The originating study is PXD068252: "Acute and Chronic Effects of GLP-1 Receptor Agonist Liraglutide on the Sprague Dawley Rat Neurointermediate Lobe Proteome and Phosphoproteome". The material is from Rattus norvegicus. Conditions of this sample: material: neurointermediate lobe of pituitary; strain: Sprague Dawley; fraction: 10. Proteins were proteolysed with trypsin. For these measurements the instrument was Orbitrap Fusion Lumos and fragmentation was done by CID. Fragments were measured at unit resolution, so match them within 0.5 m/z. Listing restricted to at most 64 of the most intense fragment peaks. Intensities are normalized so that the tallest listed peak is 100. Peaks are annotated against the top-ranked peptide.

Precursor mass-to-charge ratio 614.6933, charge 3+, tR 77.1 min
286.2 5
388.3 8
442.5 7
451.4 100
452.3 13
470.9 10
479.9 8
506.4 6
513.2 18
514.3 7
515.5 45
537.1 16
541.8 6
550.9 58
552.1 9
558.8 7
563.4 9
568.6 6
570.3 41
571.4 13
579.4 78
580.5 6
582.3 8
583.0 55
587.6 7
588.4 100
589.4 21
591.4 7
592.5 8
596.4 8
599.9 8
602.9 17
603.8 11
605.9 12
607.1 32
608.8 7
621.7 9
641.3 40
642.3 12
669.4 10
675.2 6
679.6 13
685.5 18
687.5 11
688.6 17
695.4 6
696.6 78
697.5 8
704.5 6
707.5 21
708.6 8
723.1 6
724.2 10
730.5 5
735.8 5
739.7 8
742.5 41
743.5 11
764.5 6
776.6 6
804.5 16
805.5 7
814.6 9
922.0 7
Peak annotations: y1 451.4, y1 isotope 452.3, b7-H2O++ 470.9, b7++ 479.9, b8++ 515.5, b9++ 550.9, y9++ or b10++ 579.4, b3 588.4, b3 isotope 589.4, y2-H2O 596.4, b11-H2O++ 605.9, y3 or b4 685.5, b12-H2O++ 687.5, b12++ 696.6, y4 742.5, y4 isotope 743.5, b5 814.6
Suggested sequence: (tmtpro)-ALVPESGAAGAYK(tmtpro) - 99%
Molecular formula: C71[13C]14H138N16[15N]4O24 | Calculated mass: 1841.0544 Da | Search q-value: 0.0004 | Protein's organism: Rattus norvegicus | Observed mass: 1841.058 Da | Order taken from the database: A1-V3, P4-E5, S6-G7, G10-Y12